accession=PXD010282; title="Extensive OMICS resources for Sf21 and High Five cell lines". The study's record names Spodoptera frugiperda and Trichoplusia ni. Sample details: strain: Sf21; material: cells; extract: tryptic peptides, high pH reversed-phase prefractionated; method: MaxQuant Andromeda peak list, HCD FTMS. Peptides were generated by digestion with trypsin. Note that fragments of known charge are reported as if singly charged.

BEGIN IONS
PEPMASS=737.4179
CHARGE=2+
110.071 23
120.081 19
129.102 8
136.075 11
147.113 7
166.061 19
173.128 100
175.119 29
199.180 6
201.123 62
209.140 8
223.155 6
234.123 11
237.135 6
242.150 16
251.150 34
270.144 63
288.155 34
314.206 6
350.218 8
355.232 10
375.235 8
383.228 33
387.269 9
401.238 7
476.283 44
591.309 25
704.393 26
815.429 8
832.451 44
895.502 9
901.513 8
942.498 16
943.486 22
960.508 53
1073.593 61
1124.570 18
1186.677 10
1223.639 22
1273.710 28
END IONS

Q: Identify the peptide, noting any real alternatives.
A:
- SISILQQIDTSIR (confidence 99%)

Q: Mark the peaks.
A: 173.13 (a2) | 270.14 (b3-H2O) | 201.12 (b2) | 1073.59 (y9) | 960.51 (y8) | 476.28 (y4) | 832.45 (y7) | 288.16 (b3) | 383.23 (b4-H2O) | 175.12 (y1) | 1273.71 (y11) | 704.39 (y6) | 591.31 (y5) | 943.49 (y8-NH3) | 242.15 (int(LQ)) | 942.50 (y8-H2O) | 355.23 (int(ILQ)) | 1186.68 (y10) | 375.24 (y3) | 815.43 (y7-NH3) | 401.24 (b4) | 314.21 (int(ISI))

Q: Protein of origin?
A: Eukaryotic initiation factor 4A (LOC118273207, A0A2H1WDX4, Spodoptera frugiperda), residues 103 to 115.